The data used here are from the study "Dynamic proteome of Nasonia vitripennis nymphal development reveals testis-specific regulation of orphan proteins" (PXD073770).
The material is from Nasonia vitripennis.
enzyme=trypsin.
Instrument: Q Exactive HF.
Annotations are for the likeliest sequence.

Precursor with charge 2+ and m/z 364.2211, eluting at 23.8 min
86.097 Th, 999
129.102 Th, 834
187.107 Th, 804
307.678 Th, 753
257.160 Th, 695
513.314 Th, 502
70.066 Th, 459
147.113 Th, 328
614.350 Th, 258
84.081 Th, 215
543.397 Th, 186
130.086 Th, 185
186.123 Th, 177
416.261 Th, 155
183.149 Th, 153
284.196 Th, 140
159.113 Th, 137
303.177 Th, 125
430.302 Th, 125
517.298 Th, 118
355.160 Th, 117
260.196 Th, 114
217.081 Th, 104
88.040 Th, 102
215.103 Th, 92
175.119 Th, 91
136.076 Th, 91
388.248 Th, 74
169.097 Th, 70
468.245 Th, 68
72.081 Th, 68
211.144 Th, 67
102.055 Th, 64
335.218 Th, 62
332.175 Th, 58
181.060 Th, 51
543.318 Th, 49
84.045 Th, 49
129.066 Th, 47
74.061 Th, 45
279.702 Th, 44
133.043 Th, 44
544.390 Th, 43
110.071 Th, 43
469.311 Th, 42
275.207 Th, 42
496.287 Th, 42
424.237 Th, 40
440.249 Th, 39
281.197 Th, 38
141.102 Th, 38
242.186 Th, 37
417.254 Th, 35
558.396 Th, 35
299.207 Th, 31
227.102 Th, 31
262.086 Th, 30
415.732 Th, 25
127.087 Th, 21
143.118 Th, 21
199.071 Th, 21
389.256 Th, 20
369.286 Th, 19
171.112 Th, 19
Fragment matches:
- imm. L/I, 86.097
- y1-H2O, 129.102
- y6++, 307.678
- imm. P, 70.066
- y1, 147.113
- y6, 614.350
- imm. K-NH3, 84.081
- y1-NH3, 130.086
- a2, 183.149
- y5, 517.298
- PEGA internal, 355.160
- y2, 260.196
- b5, 468.245
- b2, 211.144
- imm. E, 102.055
- imm. E-H2O, 84.045
- a5, 440.249
- y2-H2O, 242.186
Candidates, best first:
#1 LPEGAIK: highly likely, 95%
Elemental formula: C33H58N8O10; Error: +0.1 ppm; Intensity explained: 50%; Backbone bonds with an ion: 4 of 6; Protein: UTP--glucose-1-phosphate uridylyltransferase (100122586, A0A7M7GF71); Position in protein: 85-91; Organism: Nasonia vitripennis; Observed mass: 726.428 Da; Residues whose order the peaks leave open: E3-A5